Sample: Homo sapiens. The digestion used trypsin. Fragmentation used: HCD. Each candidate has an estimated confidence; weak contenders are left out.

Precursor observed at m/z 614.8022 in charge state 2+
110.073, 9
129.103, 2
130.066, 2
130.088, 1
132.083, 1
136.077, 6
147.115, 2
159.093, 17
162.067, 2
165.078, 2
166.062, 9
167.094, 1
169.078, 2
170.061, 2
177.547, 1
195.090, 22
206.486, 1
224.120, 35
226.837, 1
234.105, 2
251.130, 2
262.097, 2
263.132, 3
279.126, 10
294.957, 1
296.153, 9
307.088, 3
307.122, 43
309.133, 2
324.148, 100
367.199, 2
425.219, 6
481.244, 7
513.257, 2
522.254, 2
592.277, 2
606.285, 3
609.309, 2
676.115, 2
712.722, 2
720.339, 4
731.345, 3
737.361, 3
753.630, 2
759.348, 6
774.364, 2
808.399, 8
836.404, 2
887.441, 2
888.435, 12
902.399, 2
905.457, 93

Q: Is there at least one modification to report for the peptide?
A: No, nothing to report.

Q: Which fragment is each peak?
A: 147.115 y1 | 367.199 y3 | 481.244 y4 | 609.309 y5 | 737.361 y6 | 808.399 y7 | 905.457 y8 | 324.148 b2 | 129.103 y1-H2O | 130.088 y1-NH3 | 592.277 y5-NH3 | 720.339 y6-NH3 | 888.435 y8-NH3 | 513.257 y9-NH3 2+ | 731.345 b6-NH3 | 902.399 b8-NH3 | 296.153 a2 | 606.285 prec-NH3 2+ | 425.219 PAQQ internal | 110.073 immonium H | 136.077 immonium Y | 159.093 immonium W

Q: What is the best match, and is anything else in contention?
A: WHPAQQNGYK
How sure: very high

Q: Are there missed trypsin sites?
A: There are none.